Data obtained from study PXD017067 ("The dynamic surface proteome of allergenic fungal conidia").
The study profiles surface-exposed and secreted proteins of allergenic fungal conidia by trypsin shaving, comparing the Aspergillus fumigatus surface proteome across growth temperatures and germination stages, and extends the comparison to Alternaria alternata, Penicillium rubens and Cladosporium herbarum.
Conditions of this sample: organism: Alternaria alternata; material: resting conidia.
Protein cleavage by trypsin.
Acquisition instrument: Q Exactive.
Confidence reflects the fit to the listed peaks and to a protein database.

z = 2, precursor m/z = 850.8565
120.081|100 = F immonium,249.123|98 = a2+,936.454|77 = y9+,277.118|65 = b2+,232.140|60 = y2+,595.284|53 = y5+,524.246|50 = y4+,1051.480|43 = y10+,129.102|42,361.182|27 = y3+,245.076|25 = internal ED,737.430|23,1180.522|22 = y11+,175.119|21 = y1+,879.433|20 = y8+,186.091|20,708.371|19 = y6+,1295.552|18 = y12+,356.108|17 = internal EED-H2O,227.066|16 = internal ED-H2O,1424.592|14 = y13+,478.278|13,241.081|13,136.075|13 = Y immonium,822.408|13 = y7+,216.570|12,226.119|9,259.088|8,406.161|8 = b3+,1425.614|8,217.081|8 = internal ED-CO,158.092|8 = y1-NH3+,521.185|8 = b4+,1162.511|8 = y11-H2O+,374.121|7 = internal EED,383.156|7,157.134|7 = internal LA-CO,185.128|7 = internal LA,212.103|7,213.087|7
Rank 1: FEEDEDGGNLAYEGR - firm
Mods: none | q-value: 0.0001 | Termini: one end was not made by the enzyme | Residues whose order the peaks leave open: F1-E2